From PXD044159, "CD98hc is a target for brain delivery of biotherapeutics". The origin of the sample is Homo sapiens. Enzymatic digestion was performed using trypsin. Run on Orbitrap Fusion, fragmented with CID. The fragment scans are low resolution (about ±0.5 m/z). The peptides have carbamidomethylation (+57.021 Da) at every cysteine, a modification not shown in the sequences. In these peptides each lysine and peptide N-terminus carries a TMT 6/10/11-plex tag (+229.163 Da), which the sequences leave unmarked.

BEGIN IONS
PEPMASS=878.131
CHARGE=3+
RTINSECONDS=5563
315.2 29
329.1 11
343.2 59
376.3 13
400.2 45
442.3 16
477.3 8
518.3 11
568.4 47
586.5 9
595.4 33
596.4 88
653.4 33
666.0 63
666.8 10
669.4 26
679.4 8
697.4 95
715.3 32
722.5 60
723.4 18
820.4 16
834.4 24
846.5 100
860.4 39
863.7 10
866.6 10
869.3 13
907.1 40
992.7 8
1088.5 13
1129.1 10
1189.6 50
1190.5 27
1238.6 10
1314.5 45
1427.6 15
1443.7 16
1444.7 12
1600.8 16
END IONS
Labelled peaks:
ion	m/z
y1 +K	376.3
y2 +T	477.3
y6	820.4
y10	1189.6
y10++	595.4
b10++	666.0
b11 +L	1443.7
b11++	722.5
b15++	907.1
b17++ +GN	992.7
b20++ +TAT	1129.1
y10-H2O++	586.5
y10 isotope	1190.5
b11 isotope	1444.7
Top candidate: GHFPAAYVEELPSNAGNTATK
Probability: 0.90
Formula: C112[13C]8H184N28[15N]2O36 | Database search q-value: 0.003 | Protein: Nostrin (NOSTRIN, Q8IVI9) | Position in protein: 485-505 | Protein's organism: Homo sapiens